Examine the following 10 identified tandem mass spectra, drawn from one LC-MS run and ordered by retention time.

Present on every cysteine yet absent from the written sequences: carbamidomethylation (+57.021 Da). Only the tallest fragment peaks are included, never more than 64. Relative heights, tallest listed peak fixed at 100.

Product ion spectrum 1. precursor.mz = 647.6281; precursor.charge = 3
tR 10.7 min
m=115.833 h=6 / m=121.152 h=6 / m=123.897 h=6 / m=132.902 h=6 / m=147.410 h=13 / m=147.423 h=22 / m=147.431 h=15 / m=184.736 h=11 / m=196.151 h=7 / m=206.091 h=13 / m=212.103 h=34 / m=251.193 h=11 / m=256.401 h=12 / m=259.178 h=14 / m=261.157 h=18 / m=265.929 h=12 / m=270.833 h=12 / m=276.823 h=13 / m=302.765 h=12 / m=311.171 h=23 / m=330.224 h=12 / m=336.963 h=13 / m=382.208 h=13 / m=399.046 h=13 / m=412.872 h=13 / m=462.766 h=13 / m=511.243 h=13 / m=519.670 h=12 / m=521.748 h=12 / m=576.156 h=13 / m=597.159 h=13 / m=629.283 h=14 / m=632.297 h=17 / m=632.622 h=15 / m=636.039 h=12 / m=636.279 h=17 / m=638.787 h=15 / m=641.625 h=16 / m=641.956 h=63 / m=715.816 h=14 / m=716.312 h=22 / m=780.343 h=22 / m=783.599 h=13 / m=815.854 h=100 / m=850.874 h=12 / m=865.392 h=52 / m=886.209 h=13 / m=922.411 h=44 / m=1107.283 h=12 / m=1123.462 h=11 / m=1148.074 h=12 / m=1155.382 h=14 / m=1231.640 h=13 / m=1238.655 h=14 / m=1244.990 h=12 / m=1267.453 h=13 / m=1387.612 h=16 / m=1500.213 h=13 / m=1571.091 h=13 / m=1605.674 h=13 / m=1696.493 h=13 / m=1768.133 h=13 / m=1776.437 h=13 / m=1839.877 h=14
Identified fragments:
  715.816 y13++
  780.343 y14++ +E
  815.854 y15++ +A
  865.392 y16++ +V
  922.411 y17++ +N
  212.103 b2 +PN
  311.171 b3 +V
  382.208 b4 +A
  641.625 p-H2O+++
  641.956 p-NH3+++
  716.312 y13++ isotope
Peptide call: PNVAETERSNDSGNGEHK (very likely, 90%)
Mods: none

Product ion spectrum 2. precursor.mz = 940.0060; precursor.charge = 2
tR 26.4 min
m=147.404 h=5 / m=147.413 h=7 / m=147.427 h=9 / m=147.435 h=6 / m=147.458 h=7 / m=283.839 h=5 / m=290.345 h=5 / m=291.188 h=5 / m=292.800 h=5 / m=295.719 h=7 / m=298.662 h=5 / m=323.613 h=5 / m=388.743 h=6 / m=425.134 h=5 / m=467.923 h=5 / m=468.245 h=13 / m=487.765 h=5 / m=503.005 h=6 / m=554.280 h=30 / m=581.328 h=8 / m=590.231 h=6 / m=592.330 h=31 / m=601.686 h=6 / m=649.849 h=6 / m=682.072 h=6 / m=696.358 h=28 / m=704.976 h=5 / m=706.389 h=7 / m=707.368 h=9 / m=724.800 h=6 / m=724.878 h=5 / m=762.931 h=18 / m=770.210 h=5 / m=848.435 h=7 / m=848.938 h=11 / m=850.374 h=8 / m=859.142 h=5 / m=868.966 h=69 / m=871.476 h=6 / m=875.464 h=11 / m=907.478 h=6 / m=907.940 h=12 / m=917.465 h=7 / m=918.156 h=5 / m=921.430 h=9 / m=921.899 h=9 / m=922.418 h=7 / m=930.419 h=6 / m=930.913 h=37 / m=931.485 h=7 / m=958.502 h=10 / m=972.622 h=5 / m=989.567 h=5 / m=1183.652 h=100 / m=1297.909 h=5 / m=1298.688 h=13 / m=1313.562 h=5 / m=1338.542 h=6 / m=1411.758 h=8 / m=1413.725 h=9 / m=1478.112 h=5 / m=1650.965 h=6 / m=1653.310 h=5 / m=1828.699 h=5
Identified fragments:
  871.476 y8
  958.502 y9 +S
  1183.652 y11 +PK
  592.330 y11++
  1298.688 y12 +D
  649.849 y12++
  1411.758 y13 +L
  706.389 y13++
  762.931 y14++ +L
  868.966 y16++ +PD
  468.245 b5
  581.328 b6 +L
  696.358 b7 +D
  931.485 p-NH3++
  554.280 int(PDLLD)
Peptide call: AAPDLLDPKSAAQNSKPR (very likely, 90%)
Mods: none

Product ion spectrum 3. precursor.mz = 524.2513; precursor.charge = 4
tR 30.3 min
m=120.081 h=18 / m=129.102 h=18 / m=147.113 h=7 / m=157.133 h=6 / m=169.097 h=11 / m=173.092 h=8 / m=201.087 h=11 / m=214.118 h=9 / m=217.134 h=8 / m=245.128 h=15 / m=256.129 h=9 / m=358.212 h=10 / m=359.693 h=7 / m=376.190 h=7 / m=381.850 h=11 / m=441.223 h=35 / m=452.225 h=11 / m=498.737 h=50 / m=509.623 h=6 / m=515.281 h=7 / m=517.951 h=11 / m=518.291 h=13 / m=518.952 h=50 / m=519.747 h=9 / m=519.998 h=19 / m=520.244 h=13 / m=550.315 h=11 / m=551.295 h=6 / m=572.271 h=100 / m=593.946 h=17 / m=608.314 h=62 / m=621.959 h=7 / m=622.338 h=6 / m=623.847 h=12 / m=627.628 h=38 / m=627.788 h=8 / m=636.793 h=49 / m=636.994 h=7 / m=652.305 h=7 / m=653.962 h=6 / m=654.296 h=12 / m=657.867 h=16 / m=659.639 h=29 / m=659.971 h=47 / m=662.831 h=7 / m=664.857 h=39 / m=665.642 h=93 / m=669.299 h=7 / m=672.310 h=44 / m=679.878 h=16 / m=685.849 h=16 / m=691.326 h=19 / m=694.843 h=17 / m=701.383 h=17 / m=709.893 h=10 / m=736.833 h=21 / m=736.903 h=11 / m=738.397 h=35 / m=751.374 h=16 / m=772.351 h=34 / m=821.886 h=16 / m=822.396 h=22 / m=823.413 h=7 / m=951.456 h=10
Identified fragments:
  359.693 y6++
  441.223 y7++ +Y
  498.737 y8++ +D
  572.271 y9++ +F
  381.850 y9+++
  636.793 y10++ +E
  672.310 y11++ +A
  736.833 y12++ +E
  772.351 y13++ +A
  821.886 y14++ +V
  593.946 y15+++ +H
  627.628 y16+++ +T
  665.642 y17+++ +N
  214.118 b2 +VN
  452.225 b4 +TH
  551.295 b5 +V
  751.374 b7 +AE
  376.190 b7++
  951.456 b9 +AE
  627.788 y10-H2O++
  519.747 p-H2O++++
  519.998 p-NH3++++
  173.092 int(AE-CO)
  201.087 int(AE)
  120.081 Imm-F
  520.244 p-NH3++++ isotope
Peptide call: VNTHVAEAEFDYARCGVR (near certain, 99%)
Mods: only the fixed ones

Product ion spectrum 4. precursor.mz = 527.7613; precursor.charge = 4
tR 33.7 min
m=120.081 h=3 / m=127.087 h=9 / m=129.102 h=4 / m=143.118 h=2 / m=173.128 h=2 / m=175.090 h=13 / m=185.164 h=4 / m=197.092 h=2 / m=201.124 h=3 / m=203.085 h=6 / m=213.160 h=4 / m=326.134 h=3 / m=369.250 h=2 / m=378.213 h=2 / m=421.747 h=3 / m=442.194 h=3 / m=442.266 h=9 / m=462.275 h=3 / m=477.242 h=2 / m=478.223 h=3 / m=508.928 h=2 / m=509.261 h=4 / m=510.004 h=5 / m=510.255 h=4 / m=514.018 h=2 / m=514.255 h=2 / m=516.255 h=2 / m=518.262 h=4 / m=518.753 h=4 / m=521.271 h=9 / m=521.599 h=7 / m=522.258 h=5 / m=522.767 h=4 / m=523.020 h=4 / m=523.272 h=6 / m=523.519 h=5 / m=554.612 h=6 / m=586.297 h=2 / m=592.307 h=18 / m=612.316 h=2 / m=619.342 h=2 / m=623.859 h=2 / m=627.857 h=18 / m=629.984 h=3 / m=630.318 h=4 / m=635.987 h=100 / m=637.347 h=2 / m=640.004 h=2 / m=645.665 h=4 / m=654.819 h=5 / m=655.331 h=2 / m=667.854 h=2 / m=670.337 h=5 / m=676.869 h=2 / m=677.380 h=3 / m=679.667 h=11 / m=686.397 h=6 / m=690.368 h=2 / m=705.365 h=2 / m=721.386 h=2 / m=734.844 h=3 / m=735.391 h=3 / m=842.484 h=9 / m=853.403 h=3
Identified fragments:
  735.391 y7
  554.612 y14+++
  592.307 y15+++ +L
  635.987 y16+++ +M
  477.242 y16++++
  679.667 y17+++ +M
  510.004 y17++++
  203.085 b2 +AM
  129.102 y1-H2O
  619.342 y11-H2O++
  175.090 a2
  173.128 int(IS-CO)
  201.124 int(IS)
  510.255 y17++++ isotope
Peptide call: AMMLENYRNLHSVDISSK (very likely, 85%)
Mods: none

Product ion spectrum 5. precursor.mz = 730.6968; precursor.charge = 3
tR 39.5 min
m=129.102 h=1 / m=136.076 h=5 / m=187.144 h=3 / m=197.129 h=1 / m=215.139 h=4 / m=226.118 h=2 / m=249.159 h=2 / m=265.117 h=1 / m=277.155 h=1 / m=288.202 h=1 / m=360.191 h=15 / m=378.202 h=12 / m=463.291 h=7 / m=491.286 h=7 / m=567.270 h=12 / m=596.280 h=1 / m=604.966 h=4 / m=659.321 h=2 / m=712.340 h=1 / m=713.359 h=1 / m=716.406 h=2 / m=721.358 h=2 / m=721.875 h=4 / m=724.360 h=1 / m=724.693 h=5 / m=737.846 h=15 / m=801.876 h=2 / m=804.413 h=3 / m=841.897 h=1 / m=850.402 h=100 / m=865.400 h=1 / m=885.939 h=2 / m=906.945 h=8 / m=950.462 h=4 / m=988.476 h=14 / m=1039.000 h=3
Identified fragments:
  288.202 y2 +LR
  596.280 y10++
  737.846 y12++ +PW
  801.876 y13++ +Q
  850.402 y14++ +P
  906.945 y15++ +L
  604.966 y15+++
  988.476 y16++ +Y
  659.321 y16+++
  1039.000 y17++ +T
  215.139 b2 +LT
  378.202 b3 +Y
  491.286 b4 +L
  197.129 b2-H2O
  360.191 b3-H2O
  187.144 a2
  463.291 a4
  724.693 p-H2O+++
  226.118 int(PQ)
  249.159 int(YL-CO)
  265.117 int(TY)
  277.155 int(YL)
  136.076 Imm-Y
Peptide call: LTYLPQPWGNCRAESELR (very likely, 90%)
Mods: only the fixed ones

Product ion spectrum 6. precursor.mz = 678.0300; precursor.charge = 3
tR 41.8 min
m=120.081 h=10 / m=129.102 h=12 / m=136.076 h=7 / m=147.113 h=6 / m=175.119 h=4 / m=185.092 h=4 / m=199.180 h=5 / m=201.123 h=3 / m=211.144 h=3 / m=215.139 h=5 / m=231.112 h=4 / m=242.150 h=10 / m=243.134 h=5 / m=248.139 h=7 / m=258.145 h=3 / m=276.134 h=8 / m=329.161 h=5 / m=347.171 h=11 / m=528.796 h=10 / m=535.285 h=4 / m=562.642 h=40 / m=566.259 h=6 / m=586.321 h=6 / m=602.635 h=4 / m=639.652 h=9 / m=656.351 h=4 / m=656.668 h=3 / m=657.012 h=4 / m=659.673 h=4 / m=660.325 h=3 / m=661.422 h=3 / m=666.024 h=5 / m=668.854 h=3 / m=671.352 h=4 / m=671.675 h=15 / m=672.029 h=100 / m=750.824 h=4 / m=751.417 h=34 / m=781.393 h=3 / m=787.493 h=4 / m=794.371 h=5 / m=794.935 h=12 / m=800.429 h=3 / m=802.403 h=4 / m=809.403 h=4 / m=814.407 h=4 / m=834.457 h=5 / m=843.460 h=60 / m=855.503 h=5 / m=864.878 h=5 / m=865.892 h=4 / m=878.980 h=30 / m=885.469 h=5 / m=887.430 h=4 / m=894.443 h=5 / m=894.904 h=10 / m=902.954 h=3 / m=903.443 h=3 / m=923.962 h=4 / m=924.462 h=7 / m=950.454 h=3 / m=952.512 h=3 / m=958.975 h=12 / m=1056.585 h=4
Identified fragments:
  147.113 y1 +K
  787.493 y7
  751.417 y13++
  794.935 y14++ +S
  843.460 y15++ +P
  562.642 y15+++
  878.980 y16++ +A
  586.321 y16+++
  952.512 y17++ +F
  276.134 b2 +QF
  347.171 b3 +A
  129.102 y1-H2O
  834.457 y15-H2O++
  329.161 b3-H2O
  248.139 a2
  672.029 p-H2O+++
  185.092 int(PS)
  215.139 int(TL)
  243.134 int(IE)
  258.145 int(EK)
  120.081 Imm-F
Peptide call: QFAPSPSCEKIEIIATLK (very likely, 90%)
Mods: only the fixed ones

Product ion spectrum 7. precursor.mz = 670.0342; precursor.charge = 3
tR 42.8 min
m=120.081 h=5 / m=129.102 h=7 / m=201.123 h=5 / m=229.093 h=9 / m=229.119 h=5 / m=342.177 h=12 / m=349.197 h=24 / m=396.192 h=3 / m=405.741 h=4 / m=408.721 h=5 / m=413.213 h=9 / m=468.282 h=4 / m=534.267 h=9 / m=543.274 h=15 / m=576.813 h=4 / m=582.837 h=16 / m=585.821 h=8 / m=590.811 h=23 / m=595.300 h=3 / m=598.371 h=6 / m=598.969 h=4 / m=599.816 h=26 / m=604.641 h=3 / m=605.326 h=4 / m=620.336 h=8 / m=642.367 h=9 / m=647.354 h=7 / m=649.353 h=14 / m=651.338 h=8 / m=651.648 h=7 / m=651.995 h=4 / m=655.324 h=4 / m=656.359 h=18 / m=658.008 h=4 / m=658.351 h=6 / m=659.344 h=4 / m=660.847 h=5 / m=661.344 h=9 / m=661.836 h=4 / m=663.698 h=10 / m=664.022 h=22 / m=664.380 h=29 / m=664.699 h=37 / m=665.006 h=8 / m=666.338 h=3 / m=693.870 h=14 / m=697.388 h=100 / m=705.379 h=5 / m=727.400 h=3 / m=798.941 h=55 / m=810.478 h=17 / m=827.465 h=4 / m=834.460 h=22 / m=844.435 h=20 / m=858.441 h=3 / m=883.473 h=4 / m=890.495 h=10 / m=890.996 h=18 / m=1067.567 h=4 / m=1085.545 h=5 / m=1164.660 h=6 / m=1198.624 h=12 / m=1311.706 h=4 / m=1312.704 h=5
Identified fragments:
  697.388 y6
  349.197 y6++
  810.478 y7 +L
  405.741 y7++
  1164.660 y11
  582.837 y11++
  890.495 y16++
  229.119 b2 +VE
  844.435 b7
  1085.545 b10 +PGS
  543.274 b10++
  1198.624 b11 +L
  599.816 b11++
  1311.706 b12 +L
  656.359 b12++
  129.102 y1-H2O
  534.267 b10-H2O++
  590.811 b11-H2O++
  647.354 b12-H2O++
  201.123 a2
  468.282 int(PGSLL)
  890.996 y16++ isotope
  1312.704 b12 isotope
Peptide call: VEMQRSLPGSLLPLENPK (very likely, 90%)
Mods: none

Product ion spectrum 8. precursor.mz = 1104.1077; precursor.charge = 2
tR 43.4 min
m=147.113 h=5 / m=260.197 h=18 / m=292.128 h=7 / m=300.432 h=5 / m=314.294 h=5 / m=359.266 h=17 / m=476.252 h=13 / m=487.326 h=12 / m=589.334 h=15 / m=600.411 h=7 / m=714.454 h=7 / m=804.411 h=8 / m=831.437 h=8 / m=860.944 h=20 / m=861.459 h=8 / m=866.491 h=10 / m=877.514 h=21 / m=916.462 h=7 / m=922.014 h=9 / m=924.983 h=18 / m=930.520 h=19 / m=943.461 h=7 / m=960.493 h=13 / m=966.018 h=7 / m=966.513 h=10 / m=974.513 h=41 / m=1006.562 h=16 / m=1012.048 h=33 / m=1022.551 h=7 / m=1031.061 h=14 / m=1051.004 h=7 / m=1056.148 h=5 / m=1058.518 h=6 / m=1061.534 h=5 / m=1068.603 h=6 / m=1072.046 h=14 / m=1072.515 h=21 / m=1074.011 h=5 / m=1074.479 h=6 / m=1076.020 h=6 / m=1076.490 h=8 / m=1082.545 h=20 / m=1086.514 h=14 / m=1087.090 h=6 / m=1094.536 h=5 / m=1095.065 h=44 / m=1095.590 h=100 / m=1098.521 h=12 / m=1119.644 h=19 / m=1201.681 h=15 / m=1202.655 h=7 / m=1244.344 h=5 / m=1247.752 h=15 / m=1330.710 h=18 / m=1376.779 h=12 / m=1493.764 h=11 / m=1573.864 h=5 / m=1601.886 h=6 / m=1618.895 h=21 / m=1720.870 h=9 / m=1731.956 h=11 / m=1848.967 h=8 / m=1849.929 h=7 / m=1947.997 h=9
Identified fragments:
  147.113 y1 +K
  260.197 y2 +L
  359.266 y3 +V
  487.326 y4 +Q
  600.411 y5 +L
  714.454 y6 +N
  877.514 y7 +Y
  1006.562 y8 +E
  1119.644 y9 +L
  1247.752 y10 +K
  1376.779 y11 +E
  1618.895 y13 +NQ
  1731.956 y14 +L
  866.491 y14++
  930.520 y15++ +Q
  1012.048 y16++ +Y
  1068.603 y17++ +I
  476.252 b4
  589.334 b5 +L
  831.437 b7 +NQ
  960.493 b8 +E
  1201.681 b10 +KL
  1330.710 b11 +E
  1493.764 b12 +Y
  804.411 b13++ +N
  1720.870 b14 +L
  860.944 b14++
  1848.967 b15 +Q
  924.983 b15++
  1947.997 b16 +V
  974.513 b16++
  1031.061 b17++ +L
  922.014 y15-NH3++
  943.461 b8-NH3
  916.462 b15-NH3++
  966.018 b16-NH3++
  1022.551 b17-NH3++
  1095.590 p-NH3++
  292.128 int(YQ)
  966.513 b16-NH3++ isotope
Peptide call: AIYQLNQEKLEYNLQVLK (near certain, 99%)
Mods: none

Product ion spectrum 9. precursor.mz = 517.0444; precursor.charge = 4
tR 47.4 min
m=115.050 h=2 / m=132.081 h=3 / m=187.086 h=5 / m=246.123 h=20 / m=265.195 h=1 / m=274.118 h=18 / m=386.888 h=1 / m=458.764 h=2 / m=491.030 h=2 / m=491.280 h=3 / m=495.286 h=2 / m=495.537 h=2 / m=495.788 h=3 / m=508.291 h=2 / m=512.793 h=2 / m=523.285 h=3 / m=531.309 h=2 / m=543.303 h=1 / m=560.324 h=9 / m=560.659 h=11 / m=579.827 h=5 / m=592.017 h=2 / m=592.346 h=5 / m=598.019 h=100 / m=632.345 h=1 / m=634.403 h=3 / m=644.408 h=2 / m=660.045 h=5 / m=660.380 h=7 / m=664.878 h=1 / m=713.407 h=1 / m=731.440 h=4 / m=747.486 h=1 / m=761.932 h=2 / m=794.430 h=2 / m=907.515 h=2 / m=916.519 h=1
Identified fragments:
  265.195 y4++
  644.408 y5 +D
  731.440 y6 +S
  916.519 y8 +NA
  458.764 y8++
  523.285 y9++ +E
  579.827 y10++ +L
  386.888 y10+++
  664.878 y12++ +GI
  713.407 y13++ +P
  761.932 y14++ +P
  508.291 y14+++
  560.324 y15+++ +R
  598.019 y16+++ +L
  660.045 y17+++ +W
  495.286 y17++++
  274.118 b2 +SW
  543.303 b4 +LR
  794.430 b7 +PPG
  907.515 b8 +I
  632.345 b11++ +LEN
  246.123 a2
  512.793 p-NH3++++
  495.537 y17++++ isotope
  495.788 y17++++ 2nd isotope
  560.659 y15+++ isotope
  660.380 y17+++ isotope
Peptide call: SWLRPPGILENASDLLRK (near certain, 99%)
Mods: none

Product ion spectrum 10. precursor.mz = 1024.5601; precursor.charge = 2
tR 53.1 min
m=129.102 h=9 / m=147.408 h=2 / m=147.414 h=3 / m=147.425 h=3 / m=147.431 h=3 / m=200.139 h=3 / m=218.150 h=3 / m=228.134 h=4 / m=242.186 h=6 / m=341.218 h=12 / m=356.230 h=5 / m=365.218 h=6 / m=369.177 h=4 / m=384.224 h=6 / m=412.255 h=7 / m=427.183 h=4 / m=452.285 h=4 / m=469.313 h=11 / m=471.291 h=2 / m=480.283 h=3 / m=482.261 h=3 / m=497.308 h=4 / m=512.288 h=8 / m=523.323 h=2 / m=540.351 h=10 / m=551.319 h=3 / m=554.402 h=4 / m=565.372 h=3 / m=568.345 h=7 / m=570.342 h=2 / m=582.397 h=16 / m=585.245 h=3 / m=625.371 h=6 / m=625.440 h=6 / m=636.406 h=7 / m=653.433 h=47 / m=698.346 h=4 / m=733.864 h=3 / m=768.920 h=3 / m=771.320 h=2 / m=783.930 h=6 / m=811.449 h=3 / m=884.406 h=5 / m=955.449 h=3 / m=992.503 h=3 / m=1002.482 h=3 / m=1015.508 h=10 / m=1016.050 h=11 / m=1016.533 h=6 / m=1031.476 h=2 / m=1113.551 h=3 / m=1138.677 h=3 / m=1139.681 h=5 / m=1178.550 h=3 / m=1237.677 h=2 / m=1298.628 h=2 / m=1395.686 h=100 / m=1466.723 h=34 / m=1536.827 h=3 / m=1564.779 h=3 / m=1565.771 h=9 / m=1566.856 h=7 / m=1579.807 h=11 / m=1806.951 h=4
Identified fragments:
  218.150 y2 +AK
  365.218 y3 +F
  512.288 y4 +F
  625.371 y5 +I
  811.449 y6 +W
  1113.551 y9 +CAA
  1298.628 y11 +GQ
  1395.686 y12 +P
  698.346 y12++
  1466.723 y13 +A
  733.864 y13++
  1579.807 y14 +L
  242.186 b2 +LK
  356.230 b3 +N
  469.313 b4 +L
  582.397 b5 +L
  653.433 b6 +A
  1237.677 b12
  1536.827 b14 +WI
  768.920 b14++
  129.102 y1-H2O
  200.139 y2-H2O
  452.285 b4-NH3
  565.372 b5-NH3
  636.406 b6-NH3
  554.402 a5
  625.440 a6
  1016.050 p-NH3++
  228.134 int(NL)
  341.218 int(NLL)
  412.255 int(NLLA)
  585.245 int(PGQCAA)
Peptide call: LKNLLAPGQCAAWIFFAK (near certain, 99%)
Mods: only the fixed ones

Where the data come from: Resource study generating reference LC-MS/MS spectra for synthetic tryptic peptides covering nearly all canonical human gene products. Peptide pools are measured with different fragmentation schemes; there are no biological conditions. Acquired with HCD fragmentation. Source: synthetic peptides.